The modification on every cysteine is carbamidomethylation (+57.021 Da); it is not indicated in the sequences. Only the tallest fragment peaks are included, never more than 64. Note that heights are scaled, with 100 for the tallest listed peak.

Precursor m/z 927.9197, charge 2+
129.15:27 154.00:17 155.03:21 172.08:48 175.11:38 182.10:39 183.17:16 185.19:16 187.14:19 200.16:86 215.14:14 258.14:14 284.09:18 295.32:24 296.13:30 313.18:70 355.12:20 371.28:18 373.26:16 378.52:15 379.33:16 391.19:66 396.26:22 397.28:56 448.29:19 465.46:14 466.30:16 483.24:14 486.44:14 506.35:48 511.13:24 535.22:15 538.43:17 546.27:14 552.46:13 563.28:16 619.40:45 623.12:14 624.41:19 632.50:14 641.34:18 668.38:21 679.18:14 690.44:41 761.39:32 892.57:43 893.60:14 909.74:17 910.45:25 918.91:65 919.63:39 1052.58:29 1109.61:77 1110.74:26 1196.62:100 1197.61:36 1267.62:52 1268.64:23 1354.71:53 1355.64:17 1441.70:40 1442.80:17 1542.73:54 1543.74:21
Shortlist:
- QAITSSASGCMAALDSER - near certain, 99%
Modifications: only the fixed ones; Theoretical neutral mass: 1853.8248 Da; Precursor mass error: +0.0 ppm; Explained intensity: 70%; Source protein: Thioredoxin reductase (trxB, P57399); Location: 296-313; Neutral mass: 1853.825 Da
Identified fragments: 172.08 a2+ | 175.11 y1+ | 182.10 b2-H2O+ | 200.16 b2+ | 295.32 b3-H2O+ | 313.18 b3+ | 373.26 y3-H2O+ | 391.19 y3+ | 396.26 b4-H2O+ | 397.28 b4-NH3+ | 483.24 b5-H2O+ | 506.35 y4+ | 546.27 y10-H2O++ | 619.40 y5+ | 641.34 b7-H2O+ | 690.44 y6+ | 761.39 y7+ | 892.57 y8+ | 893.60 y8+ iso1 | 918.91 precursor-H2O++ | 1052.58 y9+ | 1109.61 y10+ | 1110.74 y10+ iso1 | 1196.62 y11+ | 1197.61 y11+ iso1 | 1267.62 y12+ | 1268.64 y12+ iso1 | 1354.71 y13+ | 1355.64 y13+ iso1 | 1441.70 y14+ | 1442.80 y14+ iso1 | 1542.73 y15+ | 1543.74 y15+ iso1

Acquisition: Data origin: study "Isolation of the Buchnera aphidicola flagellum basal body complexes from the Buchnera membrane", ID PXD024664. The sample comes from Buchnera aphidicola str. APS (Acyrthosiphon pisum). Sample conditions: strain: APS (symbiont of Acyrthosiphon pisum); material: Buchnera cells isolated from pea aphids; host: Acyrthosiphon pisum line LSR1, 4th instar. Enzyme used for proteolysis: trypsin. Mass spectrometer: Orbitrap Fusion. Expect fragment mass errors of up to 0.5 m/z.